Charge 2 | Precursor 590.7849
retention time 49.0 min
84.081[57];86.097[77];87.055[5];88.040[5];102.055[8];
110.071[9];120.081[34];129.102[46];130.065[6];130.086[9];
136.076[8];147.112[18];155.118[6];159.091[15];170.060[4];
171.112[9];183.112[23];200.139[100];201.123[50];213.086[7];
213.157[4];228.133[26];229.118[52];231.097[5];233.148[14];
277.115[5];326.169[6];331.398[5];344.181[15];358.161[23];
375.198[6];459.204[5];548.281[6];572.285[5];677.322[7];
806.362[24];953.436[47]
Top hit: NLFEETNWK
Confidence in the match: 99%
Not ruled out: -
Formula: C54H77N13O17
Monoisotopic mass: 1179.5560 Da
Intensity explained: 67%
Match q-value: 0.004
Protein match: Cold sensitive U2 snRNA suppressor 1 (CUS1, Q02554)
Position in protein: 275-283
Organism: Saccharomyces cerevisiae
Observed mass: 1179.555 Da
Peak labels: 84.081 -> imm(K-NH3) | 86.097 -> imm(L/I) | 87.055 -> a1 | 102.055 -> imm(E) | 120.081 -> imm(F) | 129.102 -> y1-H2O | 130.086 -> y1-NH3 | 147.112 -> y1 | 159.091 -> imm(W) | 200.139 -> a2 | 213.086 -> int ET-H2O | 228.133 -> b2 | 231.097 -> int ET | 277.115 -> int FE | 375.198 -> b3 | 548.281 -> y4 | 677.322 -> y5 | 806.362 -> y6 | 953.436 -> y7

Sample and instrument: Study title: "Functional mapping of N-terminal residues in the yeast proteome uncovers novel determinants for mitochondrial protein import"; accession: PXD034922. Species of origin: Saccharomyces cerevisiae. Recorded for this sample: strain: BY4741; material: cells; genotype: ARD1-protein A tagged; treatment: bait Ard1p (NatA); extract: IgG affinity purification of translating ribosomes (sel-TRAP). The proteins underwent trypsin digestion. Peptides were fragmented with HCD and the spectra were recorded on Q Exactive.